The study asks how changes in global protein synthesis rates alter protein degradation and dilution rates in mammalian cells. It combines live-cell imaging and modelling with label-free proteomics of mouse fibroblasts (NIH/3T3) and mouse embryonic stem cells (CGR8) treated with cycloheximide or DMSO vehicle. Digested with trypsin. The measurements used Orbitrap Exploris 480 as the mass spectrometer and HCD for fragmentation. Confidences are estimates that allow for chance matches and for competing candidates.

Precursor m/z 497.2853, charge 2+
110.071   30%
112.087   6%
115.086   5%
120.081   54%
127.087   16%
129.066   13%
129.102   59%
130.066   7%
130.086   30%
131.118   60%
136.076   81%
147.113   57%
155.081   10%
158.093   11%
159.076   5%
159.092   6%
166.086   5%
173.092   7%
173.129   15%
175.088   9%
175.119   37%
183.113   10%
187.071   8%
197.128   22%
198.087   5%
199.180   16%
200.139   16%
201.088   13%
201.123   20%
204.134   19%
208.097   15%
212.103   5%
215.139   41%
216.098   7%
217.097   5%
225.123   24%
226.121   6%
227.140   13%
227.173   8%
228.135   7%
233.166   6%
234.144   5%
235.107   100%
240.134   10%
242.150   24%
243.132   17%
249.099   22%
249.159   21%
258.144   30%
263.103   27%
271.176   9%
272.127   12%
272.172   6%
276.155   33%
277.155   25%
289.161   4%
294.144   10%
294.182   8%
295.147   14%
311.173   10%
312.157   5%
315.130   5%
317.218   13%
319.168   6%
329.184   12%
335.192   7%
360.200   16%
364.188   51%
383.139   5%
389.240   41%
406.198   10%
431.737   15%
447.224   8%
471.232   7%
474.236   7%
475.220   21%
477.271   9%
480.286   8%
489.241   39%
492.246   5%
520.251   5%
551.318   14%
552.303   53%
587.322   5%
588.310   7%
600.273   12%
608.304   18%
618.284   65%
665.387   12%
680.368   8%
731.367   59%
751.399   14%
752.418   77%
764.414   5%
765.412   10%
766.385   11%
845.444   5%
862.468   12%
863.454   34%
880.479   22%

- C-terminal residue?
  Lysine (K).

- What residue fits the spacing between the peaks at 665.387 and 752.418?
  The gap comes to 87.031. The residue that fits is serine (S), residue mass 87.032.

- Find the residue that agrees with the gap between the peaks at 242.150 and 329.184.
  Spacing 87.034 -> serine (S), residue mass 87.032.

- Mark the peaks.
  {"imm Y": 136.076, "y6": 752.418, "y1-H2O": 129.102, "y1": 147.113, "y4": 552.303, "int(SIY)": 364.188, "y3": 389.240, "y7-NH3": 863.454, "y2": 276.155, "y2-H2O": 258.144, "y1-NH3": 130.086, "b2-NH3": 225.123, "b2": 242.150, "y7": 880.479, "y7-H2O++": 431.737, "y5": 665.387, "b3": 329.184, "y7-H2O": 862.468, "b3-H2O": 311.173, "int(YLE)": 406.198, "int(SIYL)": 477.271, "b3-NH3": 312.157, "int(QSIY)": 492.246, "b5-H2O": 587.322}

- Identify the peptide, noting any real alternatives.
  1) IQSIYLEK: 0.99

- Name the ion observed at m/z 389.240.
  What appears at m/z 389.240 is y3, namely the last 3 residues (LEK), charge 1+.

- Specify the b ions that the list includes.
  b2 and b3.